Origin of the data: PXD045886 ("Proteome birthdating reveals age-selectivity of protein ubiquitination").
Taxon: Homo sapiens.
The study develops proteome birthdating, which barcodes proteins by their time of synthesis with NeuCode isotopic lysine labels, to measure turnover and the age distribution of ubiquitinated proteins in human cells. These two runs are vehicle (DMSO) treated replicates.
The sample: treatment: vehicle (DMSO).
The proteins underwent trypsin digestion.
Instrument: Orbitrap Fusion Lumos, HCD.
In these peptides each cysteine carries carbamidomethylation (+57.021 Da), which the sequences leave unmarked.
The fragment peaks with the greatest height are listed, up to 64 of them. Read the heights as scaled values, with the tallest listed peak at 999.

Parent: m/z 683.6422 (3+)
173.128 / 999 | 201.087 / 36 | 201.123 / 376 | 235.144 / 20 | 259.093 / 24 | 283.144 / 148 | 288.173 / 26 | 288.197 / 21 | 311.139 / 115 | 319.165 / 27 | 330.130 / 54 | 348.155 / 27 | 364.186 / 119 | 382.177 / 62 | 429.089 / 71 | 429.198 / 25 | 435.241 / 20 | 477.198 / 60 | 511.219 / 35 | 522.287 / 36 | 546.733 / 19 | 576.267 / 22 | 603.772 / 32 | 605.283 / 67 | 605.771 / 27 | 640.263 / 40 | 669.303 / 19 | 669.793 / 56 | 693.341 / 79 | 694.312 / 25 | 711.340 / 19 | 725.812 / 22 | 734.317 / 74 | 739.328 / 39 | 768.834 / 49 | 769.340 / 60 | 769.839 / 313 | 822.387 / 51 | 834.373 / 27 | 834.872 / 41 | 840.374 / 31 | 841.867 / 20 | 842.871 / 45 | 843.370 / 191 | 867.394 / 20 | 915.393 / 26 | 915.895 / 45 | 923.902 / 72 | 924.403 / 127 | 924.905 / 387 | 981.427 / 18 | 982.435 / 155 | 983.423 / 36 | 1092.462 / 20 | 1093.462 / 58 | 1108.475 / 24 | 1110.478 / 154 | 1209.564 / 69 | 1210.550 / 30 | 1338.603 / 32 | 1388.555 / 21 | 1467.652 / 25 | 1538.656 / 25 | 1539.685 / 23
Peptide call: TVYFAEEVQCEGNSFHK(+4)
Estimated probability: 90%
Modifications: a SILAC label on K17 | Theoretical neutral mass: 2047.9247 Da | Share of listed intensity explained: 78% | Bonds covered: 10 of 16 | Observed mass: 2047.905 Da | Stretches of unproven order: T1-V2, C10-N13, S14-F15, H16-K17
Fragment annotation: y2 (288.197); y4 (522.287); y8 (982.435); y9 (1110.478); y10 (1209.564); y10²⁺ (605.283); y11 (1338.603); y11²⁺ (669.793); y12 (1467.652); y12²⁺ (734.317); y13 (1538.656); y13²⁺ (769.839); y14²⁺ (843.370); y15²⁺ (924.905); b2 (201.123); b3 (364.186); b6 (711.340); b7 (840.374); y9-H2O (1092.462); y9-NH3 (1093.462); y12-NH3²⁺ (725.812); y14-H2O²⁺ (834.373); y14-NH3²⁺ (834.872); y15-H2O²⁺ (915.895); a2 (173.128); int. AE (201.087); int. EE (259.093); int. YF-CO (283.144); int. YF (311.139); int. AEE (330.130); int. FAE (348.155); int. YFA (382.177); int. AEEV (429.198); int. FAEE (477.198); int. YFAE (511.219)